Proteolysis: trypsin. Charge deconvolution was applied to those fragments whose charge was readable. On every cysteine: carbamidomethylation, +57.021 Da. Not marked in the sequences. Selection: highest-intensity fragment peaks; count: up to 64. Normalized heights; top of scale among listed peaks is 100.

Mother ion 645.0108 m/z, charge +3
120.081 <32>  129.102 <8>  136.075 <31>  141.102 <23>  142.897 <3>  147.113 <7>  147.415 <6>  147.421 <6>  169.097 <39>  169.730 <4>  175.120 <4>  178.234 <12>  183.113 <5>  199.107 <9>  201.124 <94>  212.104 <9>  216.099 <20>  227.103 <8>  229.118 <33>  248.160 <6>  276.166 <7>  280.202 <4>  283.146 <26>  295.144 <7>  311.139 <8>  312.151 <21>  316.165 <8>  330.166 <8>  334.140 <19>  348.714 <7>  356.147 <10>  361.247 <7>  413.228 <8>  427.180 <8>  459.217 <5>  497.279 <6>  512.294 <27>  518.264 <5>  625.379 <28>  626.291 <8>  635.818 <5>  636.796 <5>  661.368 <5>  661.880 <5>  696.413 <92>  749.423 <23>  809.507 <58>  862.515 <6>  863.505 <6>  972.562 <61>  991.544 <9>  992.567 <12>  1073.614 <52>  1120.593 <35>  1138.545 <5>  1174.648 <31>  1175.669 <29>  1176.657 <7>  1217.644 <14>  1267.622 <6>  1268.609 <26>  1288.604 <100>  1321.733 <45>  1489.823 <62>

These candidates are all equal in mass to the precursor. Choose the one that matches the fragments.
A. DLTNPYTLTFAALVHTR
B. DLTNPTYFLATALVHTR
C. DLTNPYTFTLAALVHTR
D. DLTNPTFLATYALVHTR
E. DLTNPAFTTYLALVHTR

E

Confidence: secure, 99%
Peak identities:
- imm(F), 120.081
- imm(Y), 136.075
- internal PA-CO, 141.102
- internal PA, 169.097
- y(1), 175.120
- a(2), 201.124
- internal NP, 212.104
- internal TN, 216.099
- b(2), 229.118
- y(2), 276.166
- b(3)-H2O, 312.151
- internal PAF, 316.165
- b(3), 330.166
- y(6) 2+, 348.714
- y(3), 413.228
- b(4)-NH3, 427.180
- y(4), 512.294
- internal PAFTT, 518.264
- y(5), 625.379
- y(11) 2+, 661.368
- y(6), 696.413
- y(7), 809.507
- y(8), 972.562
- y(9), 1073.614
- y(10), 1174.648
- y(11), 1321.733
- y(13), 1489.823